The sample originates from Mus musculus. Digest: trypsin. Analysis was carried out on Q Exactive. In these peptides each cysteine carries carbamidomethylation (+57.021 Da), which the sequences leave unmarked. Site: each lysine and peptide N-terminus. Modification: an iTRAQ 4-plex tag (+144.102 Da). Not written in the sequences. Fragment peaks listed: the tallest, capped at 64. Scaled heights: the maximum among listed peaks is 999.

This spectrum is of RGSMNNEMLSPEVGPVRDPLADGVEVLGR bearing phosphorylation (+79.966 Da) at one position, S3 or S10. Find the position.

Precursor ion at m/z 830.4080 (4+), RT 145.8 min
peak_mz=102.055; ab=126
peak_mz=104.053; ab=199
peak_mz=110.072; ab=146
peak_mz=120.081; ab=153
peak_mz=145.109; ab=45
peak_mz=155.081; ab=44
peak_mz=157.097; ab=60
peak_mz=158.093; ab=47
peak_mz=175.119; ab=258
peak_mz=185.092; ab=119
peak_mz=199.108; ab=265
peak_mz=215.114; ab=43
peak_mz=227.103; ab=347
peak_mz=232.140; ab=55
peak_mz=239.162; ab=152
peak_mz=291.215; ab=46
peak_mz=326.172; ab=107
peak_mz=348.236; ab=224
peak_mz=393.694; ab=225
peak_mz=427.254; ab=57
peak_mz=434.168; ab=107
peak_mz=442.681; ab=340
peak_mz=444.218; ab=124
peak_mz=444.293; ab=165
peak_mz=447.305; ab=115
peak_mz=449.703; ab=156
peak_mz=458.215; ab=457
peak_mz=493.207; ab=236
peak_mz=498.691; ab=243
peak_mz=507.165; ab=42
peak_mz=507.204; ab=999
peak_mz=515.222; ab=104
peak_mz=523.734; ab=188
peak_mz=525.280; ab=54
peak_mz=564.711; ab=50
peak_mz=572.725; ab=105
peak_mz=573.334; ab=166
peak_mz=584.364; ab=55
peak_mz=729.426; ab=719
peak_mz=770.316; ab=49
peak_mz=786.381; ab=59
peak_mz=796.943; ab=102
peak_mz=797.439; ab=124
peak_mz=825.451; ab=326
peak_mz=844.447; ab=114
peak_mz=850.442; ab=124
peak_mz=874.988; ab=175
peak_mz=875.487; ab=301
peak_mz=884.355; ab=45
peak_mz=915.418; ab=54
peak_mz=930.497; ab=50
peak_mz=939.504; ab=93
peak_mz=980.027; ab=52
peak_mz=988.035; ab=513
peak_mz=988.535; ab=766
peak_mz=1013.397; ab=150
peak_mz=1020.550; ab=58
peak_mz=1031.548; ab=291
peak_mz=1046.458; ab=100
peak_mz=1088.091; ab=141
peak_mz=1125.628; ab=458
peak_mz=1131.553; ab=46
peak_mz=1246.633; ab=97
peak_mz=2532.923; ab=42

Checked against b6^2 at 442.681, b7^2 at 507.204 and y20^2 at 1031.548: S3 fits, no fit for S10. Assigned site S3: RGS[Phospho]MNNEMLSPEVGPVRDPLADGVEVLGR.

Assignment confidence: very strong, 99%
Identified fragments: 175.119 -> y1, 232.140 -> y2, 444.293 -> y4, 573.334 -> y5, 729.426 -> y7, 844.447 -> y8, 1125.628 -> y11, 796.943 -> y15^2, 825.451 -> y16^2, 874.988 -> y17^2, 939.504 -> y18^2, 988.035 -> y19^2, 1031.548 -> y20^2, 1088.091 -> y21^2, 850.442 -> y24^3, 770.316 -> b5, 884.355 -> b6, 442.681 -> b6^2, 1013.397 -> b7, 507.204 -> b7^2, 572.725 -> b8^2, 158.093 -> y1-NH3, 215.114 -> y2-NH3, 930.497 -> y18-H2O^2, 427.254 -> b3-H3PO4, 786.381 -> b6-H3PO4, 393.694 -> b6-H3PO4^2, 434.168 -> b6-NH3^2, 915.418 -> b7-H3PO4, 458.215 -> b7-H3PO4^2, 498.691 -> b7-NH3^2, 1046.458 -> b8-H3PO4, 523.734 -> b8-H3PO4^2, 155.081 -> int(GP), 157.097 -> int(VG), 185.092 -> int(SP), 199.108 -> int(PE-CO), 227.103 -> int(PE), 326.172 -> int(PEV), 102.055 -> imm(E), 104.053 -> imm(M), 145.109 -> tag ion, 797.439 -> y15^2 13C, 875.487 -> y17^2 13C, 988.535 -> y19^2 13C